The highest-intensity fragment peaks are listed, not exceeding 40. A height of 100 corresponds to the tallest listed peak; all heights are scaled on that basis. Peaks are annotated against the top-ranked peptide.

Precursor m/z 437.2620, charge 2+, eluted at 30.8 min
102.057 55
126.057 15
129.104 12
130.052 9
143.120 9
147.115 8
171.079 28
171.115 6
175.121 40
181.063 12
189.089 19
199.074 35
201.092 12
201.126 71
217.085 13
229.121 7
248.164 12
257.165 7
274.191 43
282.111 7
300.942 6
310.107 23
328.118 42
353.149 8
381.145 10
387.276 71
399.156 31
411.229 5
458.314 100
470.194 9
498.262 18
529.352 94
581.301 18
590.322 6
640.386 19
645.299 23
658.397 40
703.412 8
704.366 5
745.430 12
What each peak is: 147.12 = y1 | 590.32 = y5 | 703.41 = y6 | 171.12 = b2 | 143.12 = a2
Suggested sequence: VAIETVNK, probability 90%
Elemental formula: C38H68N10O13; Monoisotopic mass: 872.4967 Da; Mass error: +14.5 ppm; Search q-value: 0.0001; Precursor neutral mass: 872.509 Da; Order not shown by the fragments: V1-A2, E4-N7

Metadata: The sample: material: bacterial cells; medium: meat simulation medium; time: exponential growth phase. The digestion used trypsin. Mass spectrometer Q Exactive HF-X, fragmentation HCD.